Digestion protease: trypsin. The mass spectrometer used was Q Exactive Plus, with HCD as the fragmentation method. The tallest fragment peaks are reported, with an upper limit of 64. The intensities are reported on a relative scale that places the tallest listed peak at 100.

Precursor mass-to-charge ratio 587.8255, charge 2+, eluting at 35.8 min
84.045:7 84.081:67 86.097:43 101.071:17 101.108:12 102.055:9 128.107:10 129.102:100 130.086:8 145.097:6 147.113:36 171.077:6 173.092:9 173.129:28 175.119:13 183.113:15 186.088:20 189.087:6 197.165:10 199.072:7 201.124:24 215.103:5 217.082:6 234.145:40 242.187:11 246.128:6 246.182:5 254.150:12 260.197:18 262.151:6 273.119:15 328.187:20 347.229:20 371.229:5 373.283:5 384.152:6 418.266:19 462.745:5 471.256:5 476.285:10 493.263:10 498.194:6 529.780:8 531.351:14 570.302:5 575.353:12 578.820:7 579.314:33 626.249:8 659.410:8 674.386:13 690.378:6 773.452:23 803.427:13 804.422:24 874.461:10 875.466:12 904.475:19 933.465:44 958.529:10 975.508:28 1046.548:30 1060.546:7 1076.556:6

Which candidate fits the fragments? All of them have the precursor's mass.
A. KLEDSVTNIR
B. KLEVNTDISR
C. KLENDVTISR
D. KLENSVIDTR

KLENDVTISR, listed as C. Matching the b and y ions to the spectrum gives 6 for A, 7 for B, 10 for C and 7 for D.

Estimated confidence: very strong
Marked peaks:
175.119 y1
262.151 y2
476.285 y4
575.353 y5
690.378 y6
804.422 y7
933.465 y8
1046.548 y9
242.187 b2
371.229 b3
101.108 a1
578.820 parent-18(2+)
579.314 parent-17(2+)
84.045 E-18 immonium
84.081 K-17 immonium
86.097 L/I immonium
102.055 E immonium